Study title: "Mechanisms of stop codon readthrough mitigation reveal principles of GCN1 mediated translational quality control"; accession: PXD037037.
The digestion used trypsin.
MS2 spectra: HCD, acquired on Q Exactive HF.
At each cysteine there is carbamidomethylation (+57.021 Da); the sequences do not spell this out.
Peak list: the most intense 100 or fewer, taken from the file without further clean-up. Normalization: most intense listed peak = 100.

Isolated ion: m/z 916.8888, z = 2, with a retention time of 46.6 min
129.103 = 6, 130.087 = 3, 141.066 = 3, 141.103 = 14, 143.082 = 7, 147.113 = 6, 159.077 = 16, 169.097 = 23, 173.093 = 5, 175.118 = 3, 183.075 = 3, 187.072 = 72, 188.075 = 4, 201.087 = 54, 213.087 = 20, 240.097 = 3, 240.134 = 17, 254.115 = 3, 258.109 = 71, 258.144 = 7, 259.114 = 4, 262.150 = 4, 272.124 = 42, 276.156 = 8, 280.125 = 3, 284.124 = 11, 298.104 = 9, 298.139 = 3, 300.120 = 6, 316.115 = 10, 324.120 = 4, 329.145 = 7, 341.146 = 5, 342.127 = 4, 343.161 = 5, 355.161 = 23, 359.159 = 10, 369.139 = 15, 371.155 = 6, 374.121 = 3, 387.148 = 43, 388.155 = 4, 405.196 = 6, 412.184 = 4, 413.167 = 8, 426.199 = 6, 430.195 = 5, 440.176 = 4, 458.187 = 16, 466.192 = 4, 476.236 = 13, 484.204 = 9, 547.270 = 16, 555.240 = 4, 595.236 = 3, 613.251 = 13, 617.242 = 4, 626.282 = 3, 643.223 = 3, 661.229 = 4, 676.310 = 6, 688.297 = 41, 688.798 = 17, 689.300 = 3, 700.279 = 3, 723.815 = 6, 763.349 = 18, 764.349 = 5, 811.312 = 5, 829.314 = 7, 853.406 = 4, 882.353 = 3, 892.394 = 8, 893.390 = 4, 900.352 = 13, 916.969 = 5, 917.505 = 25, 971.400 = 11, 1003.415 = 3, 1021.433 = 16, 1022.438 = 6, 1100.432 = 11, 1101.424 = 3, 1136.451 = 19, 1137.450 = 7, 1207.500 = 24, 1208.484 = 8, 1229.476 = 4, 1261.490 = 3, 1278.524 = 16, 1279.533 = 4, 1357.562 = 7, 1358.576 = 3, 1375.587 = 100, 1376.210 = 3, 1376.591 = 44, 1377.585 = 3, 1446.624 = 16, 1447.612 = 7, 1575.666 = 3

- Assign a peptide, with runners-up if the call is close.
  DAAEAPAADEESEAAEEK (confidence 99%)

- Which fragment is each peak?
  y13	1375.59
b2	187.07
b3	258.11
AE internal	201.09
y13 13C	1376.59
b4	387.15
AAE internal	272.12
y13^2	688.30
y11	1207.50
PAAD internal	355.16
AP internal	169.10
y10	1136.45
y7	763.35
APA internal	240.13
y13^2 13C	688.80
a2	159.08
b5	458.19
y12	1278.52
y5	547.27
y14	1446.62
y9	1021.43
b4-18	369.14
AP-28 internal	141.10
y4	476.24
PAADEE internal	613.25
ADE internal	316.12
a4	359.16
ADE-18 internal	298.10
PAADE internal	484.20
y2	276.16
y8	892.39
AA internal	143.08
y2-18	258.14
y10 13C	1137.45
y1	147.11
y3	405.20
y1-18	129.10
y6	676.31
y14^2	723.82
y9 13C	1022.44
AAEA internal	343.16
y7 13C	764.35
AE-28 internal	173.09
a5	430.20
y12 13C	1279.53
b6	555.24
b5-18	440.18
b4 13C	388.16
b2 13C	188.08
b3 13C	259.11
y8 13C	893.39
b7	626.28
y9-18	1003.42
AAE-18 internal	254.12
y1-17	130.09
y13 13C2	1377.59
EAP internal	298.14
b3-18	240.10
DEE internal	374.12
y15	1575.67
y13^2 13C2	689.30
y12-17	1261.49
AE-18 internal	183.08